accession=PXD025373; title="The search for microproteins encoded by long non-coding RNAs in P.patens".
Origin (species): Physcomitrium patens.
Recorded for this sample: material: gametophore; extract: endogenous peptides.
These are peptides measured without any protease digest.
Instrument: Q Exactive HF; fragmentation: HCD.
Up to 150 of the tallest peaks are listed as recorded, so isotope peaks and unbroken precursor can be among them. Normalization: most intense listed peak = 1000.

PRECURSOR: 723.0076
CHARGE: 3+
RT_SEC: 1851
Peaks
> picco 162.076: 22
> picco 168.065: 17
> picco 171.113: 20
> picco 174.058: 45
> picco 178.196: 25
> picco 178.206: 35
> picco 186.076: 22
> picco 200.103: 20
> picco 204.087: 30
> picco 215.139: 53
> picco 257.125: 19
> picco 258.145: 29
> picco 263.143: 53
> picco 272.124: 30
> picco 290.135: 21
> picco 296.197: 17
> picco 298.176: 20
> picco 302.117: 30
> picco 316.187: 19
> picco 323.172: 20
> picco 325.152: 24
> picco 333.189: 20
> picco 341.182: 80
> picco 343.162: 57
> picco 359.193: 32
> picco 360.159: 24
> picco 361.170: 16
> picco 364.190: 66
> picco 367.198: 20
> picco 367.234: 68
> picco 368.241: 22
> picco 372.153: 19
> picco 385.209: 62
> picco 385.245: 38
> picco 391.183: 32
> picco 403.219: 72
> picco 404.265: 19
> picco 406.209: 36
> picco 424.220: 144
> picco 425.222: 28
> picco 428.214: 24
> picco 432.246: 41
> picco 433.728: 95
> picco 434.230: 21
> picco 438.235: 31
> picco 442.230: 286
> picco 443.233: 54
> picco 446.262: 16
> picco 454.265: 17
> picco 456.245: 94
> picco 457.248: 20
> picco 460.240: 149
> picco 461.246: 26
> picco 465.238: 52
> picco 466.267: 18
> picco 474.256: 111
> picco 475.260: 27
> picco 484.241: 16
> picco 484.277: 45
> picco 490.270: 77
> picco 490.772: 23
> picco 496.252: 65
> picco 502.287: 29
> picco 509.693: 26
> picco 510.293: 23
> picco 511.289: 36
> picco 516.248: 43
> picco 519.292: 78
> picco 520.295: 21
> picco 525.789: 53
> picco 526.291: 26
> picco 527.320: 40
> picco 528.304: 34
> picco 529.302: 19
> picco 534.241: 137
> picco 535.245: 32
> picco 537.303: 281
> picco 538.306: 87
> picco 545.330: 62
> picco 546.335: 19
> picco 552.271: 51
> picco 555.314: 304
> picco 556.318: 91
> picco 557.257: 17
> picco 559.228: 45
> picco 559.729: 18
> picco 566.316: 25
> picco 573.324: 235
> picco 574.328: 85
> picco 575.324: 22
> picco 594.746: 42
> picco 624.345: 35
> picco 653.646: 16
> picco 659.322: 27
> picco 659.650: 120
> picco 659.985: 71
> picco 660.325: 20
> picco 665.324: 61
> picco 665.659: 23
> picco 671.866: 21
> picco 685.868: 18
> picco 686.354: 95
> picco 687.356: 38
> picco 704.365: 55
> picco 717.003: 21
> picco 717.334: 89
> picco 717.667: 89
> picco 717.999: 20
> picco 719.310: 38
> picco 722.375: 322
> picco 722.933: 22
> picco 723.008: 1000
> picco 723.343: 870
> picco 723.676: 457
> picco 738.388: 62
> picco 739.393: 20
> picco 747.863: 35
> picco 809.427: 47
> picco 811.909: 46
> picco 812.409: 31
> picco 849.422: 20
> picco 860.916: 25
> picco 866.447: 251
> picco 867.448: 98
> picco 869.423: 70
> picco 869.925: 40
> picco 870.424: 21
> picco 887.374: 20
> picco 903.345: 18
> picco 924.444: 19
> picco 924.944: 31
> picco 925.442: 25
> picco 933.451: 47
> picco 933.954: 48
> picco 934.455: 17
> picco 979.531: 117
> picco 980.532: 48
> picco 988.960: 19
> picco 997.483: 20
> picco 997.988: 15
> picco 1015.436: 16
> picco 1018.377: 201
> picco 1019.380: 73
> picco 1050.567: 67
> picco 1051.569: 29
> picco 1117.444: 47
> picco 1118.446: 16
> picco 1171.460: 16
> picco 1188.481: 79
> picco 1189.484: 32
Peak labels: 333.189 y3, 496.252 y4, 624.345 y5, 738.388 y6, 809.427 y7, 866.447 y8, 433.728 y8^2, 979.531 y9, 490.270 y9^2, 1050.567 y10, 525.789 y10^2, 747.863 y14^2, 811.909 y15^2, 869.423 y16^2, 933.451 y17^2, 997.483 y18^2, 665.324 y18^3, 174.058 b1, 302.117 b2, 903.345 b7, 1018.377 b8, 509.693 b8^2, 1117.444 b9, 559.228 b9^2, 1188.481 b10, 594.746 b10^2, 849.422 y8-NH3, 566.316 y11-H2O^2, 860.916 y16-NH3^2, 924.444 y17-H2O^2, 924.944 y17-NH3^2, 988.960 y18-NH3^2, 1171.460 b10-NH3, 717.003 precursor-H2O^3, 717.334 precursor-NH3^3, 723.008 precursor^3, 372.153 internal QQD, 406.209 internal NKY, 434.230 y8^2+i, 490.772 y9^2+i, 526.291 y10^2+i, 559.729 b9^2+i, 665.659 y18^3+i, 717.667 precursor-NH3^3+i, 717.999 precursor-NH3^3+2i, 723.343 precursor^3+i, 723.676 precursor^3+2i, 739.393 y6+i, 812.409 y15^2+i, 867.448 y8+i, 869.925 y16^2+i, 870.424 y16^2+2i, 925.442 y17-NH3^2+i, 933.954 y17^2+i, 934.455 y17^2+2i, 980.532 y9+i, 997.988 y18^2+i, 1019.380 b8+i, 1051.569 y10+i, 1118.446 b9+i, 1189.484 b10+i
Best hit: (ac)-MQQDKDDDVALGANKYGTR (0.99)
Precursor error: -0.1 ppm
Intensity explained: 51%
Backbone bonds with an ion: 15 of 18
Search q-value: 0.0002
Precursor neutral mass: 2166.001 Da